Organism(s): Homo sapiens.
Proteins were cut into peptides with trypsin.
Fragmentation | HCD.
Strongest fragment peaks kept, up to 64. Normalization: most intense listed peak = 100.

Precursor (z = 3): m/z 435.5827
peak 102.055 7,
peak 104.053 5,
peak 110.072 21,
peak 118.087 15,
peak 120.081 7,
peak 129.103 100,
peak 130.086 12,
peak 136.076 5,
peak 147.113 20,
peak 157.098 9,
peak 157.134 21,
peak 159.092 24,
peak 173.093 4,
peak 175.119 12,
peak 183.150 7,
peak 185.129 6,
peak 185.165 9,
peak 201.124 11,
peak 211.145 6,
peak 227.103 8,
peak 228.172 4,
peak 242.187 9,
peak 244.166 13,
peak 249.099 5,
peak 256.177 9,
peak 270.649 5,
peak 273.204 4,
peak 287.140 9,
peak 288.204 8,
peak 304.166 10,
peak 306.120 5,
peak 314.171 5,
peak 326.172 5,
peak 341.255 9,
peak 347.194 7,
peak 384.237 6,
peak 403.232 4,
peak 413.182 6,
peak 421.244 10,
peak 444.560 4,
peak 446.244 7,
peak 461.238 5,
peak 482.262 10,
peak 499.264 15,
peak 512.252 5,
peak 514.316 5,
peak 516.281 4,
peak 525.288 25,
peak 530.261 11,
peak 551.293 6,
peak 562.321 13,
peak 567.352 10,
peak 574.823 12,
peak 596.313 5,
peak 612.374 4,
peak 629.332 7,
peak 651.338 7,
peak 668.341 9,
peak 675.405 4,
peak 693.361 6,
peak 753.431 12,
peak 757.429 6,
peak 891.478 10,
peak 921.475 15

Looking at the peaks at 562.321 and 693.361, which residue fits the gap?
Observed 131.040, residue mass 131.040, matched to methionine (M).

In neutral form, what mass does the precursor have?
The neutral mass is 1303.726 Da, from (m/z − 1.00728) × 3.

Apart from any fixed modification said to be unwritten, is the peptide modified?
Yes, modified as follows: carbamylation on the N-terminus.

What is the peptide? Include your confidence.
1. [Carbamyl]-IVKDLMSKAEK, probability 99%

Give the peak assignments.
129.10 a1, 525.29 y9²⁺, 147.11 y1, 921.48 y8, 562.32 y5, 574.82 y10²⁺, 130.09 y1-NH3, 482.26 b4-NH3, 157.10 b1, 102.06 imm(E), 347.19 y3, 693.36 y6, 104.05 imm(M), 461.24 y8²⁺, 612.37 b5, 228.17 a2, 516.28 y9-H2O²⁺

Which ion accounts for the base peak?
m/z 129.103 is labelled a1, which refers to the first residue (I), charge 1+, minus CO.

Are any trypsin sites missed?
2 found, after K3 and K8.